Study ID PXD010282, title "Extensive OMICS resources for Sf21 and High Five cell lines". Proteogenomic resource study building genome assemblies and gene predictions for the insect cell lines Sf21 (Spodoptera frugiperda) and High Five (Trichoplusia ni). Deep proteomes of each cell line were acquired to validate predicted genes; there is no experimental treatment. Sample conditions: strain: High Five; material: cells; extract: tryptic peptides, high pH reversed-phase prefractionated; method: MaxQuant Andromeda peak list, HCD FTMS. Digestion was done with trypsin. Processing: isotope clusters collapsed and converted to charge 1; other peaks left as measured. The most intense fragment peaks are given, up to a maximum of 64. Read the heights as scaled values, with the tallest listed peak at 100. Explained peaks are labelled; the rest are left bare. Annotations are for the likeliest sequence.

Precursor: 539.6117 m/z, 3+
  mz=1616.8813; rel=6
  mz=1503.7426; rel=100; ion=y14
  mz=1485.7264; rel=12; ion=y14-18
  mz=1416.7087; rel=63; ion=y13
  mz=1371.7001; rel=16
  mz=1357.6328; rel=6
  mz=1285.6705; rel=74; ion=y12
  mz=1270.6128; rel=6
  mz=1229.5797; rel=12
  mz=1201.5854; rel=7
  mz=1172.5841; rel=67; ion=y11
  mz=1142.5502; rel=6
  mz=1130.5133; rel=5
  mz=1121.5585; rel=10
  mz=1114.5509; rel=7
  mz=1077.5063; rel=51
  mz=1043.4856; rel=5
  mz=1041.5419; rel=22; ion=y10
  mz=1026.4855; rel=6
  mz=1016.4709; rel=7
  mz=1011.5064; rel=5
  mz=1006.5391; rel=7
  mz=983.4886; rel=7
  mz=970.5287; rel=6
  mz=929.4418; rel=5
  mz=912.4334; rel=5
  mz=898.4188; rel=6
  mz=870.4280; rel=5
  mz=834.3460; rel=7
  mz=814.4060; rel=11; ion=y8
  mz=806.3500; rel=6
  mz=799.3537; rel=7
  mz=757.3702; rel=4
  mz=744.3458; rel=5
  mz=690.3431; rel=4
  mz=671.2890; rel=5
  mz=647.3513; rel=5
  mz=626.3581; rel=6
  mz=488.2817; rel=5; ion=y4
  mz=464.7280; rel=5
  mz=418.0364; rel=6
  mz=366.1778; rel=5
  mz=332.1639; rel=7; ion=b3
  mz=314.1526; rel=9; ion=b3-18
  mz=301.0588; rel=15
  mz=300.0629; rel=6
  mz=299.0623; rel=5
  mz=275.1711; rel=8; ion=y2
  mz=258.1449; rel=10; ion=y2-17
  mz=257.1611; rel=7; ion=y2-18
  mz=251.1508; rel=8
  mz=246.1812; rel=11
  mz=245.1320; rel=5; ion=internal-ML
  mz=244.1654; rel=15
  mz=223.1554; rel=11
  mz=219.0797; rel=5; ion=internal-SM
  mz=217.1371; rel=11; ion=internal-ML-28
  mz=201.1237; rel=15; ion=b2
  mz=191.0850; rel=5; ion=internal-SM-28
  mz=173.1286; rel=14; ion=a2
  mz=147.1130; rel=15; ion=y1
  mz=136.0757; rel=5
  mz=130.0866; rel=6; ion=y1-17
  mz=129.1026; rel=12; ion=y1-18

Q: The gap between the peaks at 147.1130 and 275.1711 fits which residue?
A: The spacing comes out at 128.0581. That corresponds to glutamine (Q), residue mass 128.0586.

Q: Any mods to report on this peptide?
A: None.

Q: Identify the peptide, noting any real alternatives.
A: LSMLMARPGGDNVQK, 0.99

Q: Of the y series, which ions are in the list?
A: y1, y2, y4, y8, y10, y11, y12, y13 and y14.

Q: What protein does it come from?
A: Calcium channel flower (LOC113501107, A0A7E5WCP3, Trichoplusia ni), residues 7 to 21.